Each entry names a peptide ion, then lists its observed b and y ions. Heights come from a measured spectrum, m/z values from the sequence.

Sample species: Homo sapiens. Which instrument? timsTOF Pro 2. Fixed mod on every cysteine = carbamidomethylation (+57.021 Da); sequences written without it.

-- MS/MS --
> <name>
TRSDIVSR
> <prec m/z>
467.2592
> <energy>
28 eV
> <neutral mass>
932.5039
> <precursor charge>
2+
  759.3995/47 = b(7)
  676.3624/73 = y(6)
  672.3675/91 = b(6)
  589.3304/80 = y(5)
  573.2991/100 = b(5)
  474.3035/39 = y(4)
  460.2150/92 = b(4)
  361.2194/42 = y(3)
  345.1881/32 = b(3)

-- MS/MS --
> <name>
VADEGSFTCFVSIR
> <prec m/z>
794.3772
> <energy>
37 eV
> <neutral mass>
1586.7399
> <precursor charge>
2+
  1488.6787/9 = y(13)
  1417.6416/23 = y(12)
  1302.6147/33 = y(11)
  1173.5721/34 = y(10)
  1116.5507/9 = y(9)
  1114.4509/9 = b(10)
  1029.5186/100 = y(8)
  882.4502/62 = y(7)
  781.4025/69 = y(6)
  706.3043/52 = b(7)
  621.3719/50 = y(5)
  474.3035/83 = y(4)
  472.2038/20 = b(5)
  415.1823/26 = b(4)
  375.2350/66 = y(3)
  286.1397/29 = b(3)

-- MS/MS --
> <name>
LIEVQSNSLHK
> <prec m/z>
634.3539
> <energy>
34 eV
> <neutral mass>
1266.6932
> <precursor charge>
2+
  1041.5323/61 = y(9)
  912.4897/76 = y(8)
  813.4213/14 = y(7)
  685.3628/82 = y(6)
  598.3307/14 = y(5)
  356.2180/15 = b(3)
  284.1717/32 = y(2)
  227.1754/100 = b(2)

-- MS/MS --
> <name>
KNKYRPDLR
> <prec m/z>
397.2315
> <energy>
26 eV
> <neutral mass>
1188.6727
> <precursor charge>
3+
  819.4471/12 = y(6)
  656.3839/3 = y(5)
  534.3035/16 = b(4)
  531.2961/31 = y(8)++
  500.2827/12 = y(4)
  474.2747/26 = y(7)++
  451.7458/26 = b(7)++
  410.2272/57 = y(6)++
  403.2299/12 = y(3)
  328.6956/9 = y(5)++
  288.2030/100 = y(2)
  243.1452/7 = b(2)

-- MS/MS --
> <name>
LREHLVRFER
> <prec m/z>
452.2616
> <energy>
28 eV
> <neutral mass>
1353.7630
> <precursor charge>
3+
  748.4464/22 = b(6)
  706.3995/24 = y(5)
  649.3780/25 = b(5)
  607.3311/32 = y(4)
  590.8329/56 = b(9)++
  543.2961/51 = y(8)++
  536.2939/100 = b(4)
  526.3116/18 = b(8)++
  478.7749/8 = y(7)++
  451.2299/72 = y(3)
  410.2454/39 = y(6)++
  399.2350/9 = b(3)
  374.7269/7 = b(6)++
  304.1692/46 = y(4)++
  304.1616/25 = y(2)
  268.6506/47 = b(4)++
  226.1186/8 = y(3)++

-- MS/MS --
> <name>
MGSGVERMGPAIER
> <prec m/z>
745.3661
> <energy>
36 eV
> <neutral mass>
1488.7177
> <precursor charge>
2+
  1315.6133/72 = b(13)
  1214.6310/100 = y(11)
  1186.5707/84 = b(12)
  1073.4867/15 = b(11)
  929.4985/16 = y(8)
  773.3975/36 = y(7)
  717.3348/54 = b(7)
  642.3569/79 = y(6)
  585.3355/30 = y(5)
  561.2337/15 = b(6)
  417.2456/15 = y(3)
  304.1616/79 = y(2)

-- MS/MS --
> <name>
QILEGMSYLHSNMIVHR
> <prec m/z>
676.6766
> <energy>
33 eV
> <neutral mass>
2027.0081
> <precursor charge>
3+
  993.5047/9 = y(8)
  893.9400/56 = y(15)++
  856.4458/9 = y(7)
  837.3979/10 = y(14)++
  772.8766/71 = y(13)++
  769.4138/9 = y(6)
  678.8457/42 = y(11)++
  655.3708/24 = y(5)
  635.3297/22 = y(10)++
  553.7980/9 = y(9)++
  524.3303/57 = y(4)
  497.2560/38 = y(8)++
  411.2463/100 = y(3)
  312.1779/20 = y(2)

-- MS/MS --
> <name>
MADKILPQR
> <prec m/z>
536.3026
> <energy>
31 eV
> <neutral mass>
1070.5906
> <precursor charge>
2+
  940.5574/38 = y(8)
  869.5203/43 = y(7)
  754.4934/79 = y(6)
  672.3749/12 = b(6)
  626.3984/100 = y(5)
  559.2908/13 = b(5)
  513.3143/94 = y(4)
  400.2303/59 = y(3)
  318.1118/13 = b(3)
  303.1775/63 = y(2)

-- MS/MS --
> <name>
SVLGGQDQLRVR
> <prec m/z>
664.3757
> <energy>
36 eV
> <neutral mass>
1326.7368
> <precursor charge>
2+
  1153.6324/14 = b(11)
  1141.6437/14 = y(10)
  1054.5640/12 = b(10)
  1028.5596/36 = y(9)
  786.4581/27 = y(6)
  671.4311/100 = y(5)
  657.3203/31 = b(7)
  300.1918/44 = b(3)
  274.1874/40 = y(2)

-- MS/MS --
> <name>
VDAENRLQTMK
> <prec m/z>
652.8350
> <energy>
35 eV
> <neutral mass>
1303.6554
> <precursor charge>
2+
  1205.5942/31 = y(10)
  1158.5571/100 = b(10)
  1090.5674/63 = y(9)
  1027.5167/58 = b(9)
  1019.5302/30 = y(8)
  926.4690/72 = b(8)
  890.4877/67 = y(7)
  798.4105/15 = b(7)
  685.3264/45 = b(6)
  620.3436/15 = y(5)
  507.2596/81 = y(4)
  379.2010/34 = y(3)

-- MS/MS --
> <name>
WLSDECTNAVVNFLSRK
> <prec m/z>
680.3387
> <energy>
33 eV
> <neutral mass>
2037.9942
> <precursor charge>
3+
  1537.7792/33 = y(13)
  1248.7059/45 = y(11)
  1147.6582/30 = y(10)
  1033.6152/86 = y(9)
  962.5782/63 = y(8)
  926.9647/84 = y(16)++
  870.4227/100 = y(15)++
  863.5098/84 = y(7)
  826.9067/33 = y(14)++
  791.3029/39 = b(6)
  769.3932/99 = y(13)++
  764.4413/72 = y(6)
  704.8719/16 = y(12)++
  650.3984/33 = y(5)
  631.2722/32 = b(5)
  574.3328/95 = y(10)++
  517.3113/32 = y(9)++
  503.3300/13 = y(4)
  502.2296/78 = b(4)
  481.7927/34 = y(8)++
  432.2585/29 = y(7)++
  390.2459/30 = y(3)
  300.1707/14 = b(2)

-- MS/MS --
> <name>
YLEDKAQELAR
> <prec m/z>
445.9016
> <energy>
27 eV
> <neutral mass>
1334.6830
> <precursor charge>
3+
  1059.5430/22 = y(9)
  930.5003/51 = y(8)
  815.4734/32 = y(7)
  720.3563/21 = b(6)
  687.3784/33 = y(6)
  616.3413/100 = y(5)
  586.8171/10 = y(10)++
  581.2930/27 = b(10)++
  530.2751/36 = y(9)++
  488.2827/69 = y(4)
  465.7538/25 = y(8)++
  408.2403/40 = y(7)++
  359.2401/48 = y(3)
  246.1561/23 = y(2)

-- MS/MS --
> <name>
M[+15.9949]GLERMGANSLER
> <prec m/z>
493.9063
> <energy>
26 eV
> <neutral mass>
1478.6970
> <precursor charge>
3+
  877.4196/39 = y(8)
  689.3577/72 = y(6)
  666.8381/100 = y(12)++
  638.3273/67 = y(11)++
  618.3206/12 = y(5)
  581.7853/41 = y(10)++
  504.2776/12 = y(4)
  417.2456/13 = y(3)
  304.1616/72 = y(2)

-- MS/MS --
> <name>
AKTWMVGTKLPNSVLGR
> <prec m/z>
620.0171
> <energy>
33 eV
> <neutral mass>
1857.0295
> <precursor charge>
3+
  1240.7372/30 = y(12)
  1141.6688/11 = y(11)
  1116.6234/11 = b(10)
  1084.6473/23 = y(10)
  983.5997/12 = y(9)
  855.5047/24 = y(8)
  842.4662/28 = b(16)++
  742.4206/91 = y(7)
  686.3925/11 = y(13)++
  664.3632/26 = b(12)++
  645.3679/23 = y(6)
  620.8723/55 = y(12)++
  618.3068/100 = b(5)
  542.8273/72 = y(10)++
  531.3250/12 = y(5)
  371.7140/51 = y(7)++
  345.2245/72 = y(3)
  301.1870/59 = b(3)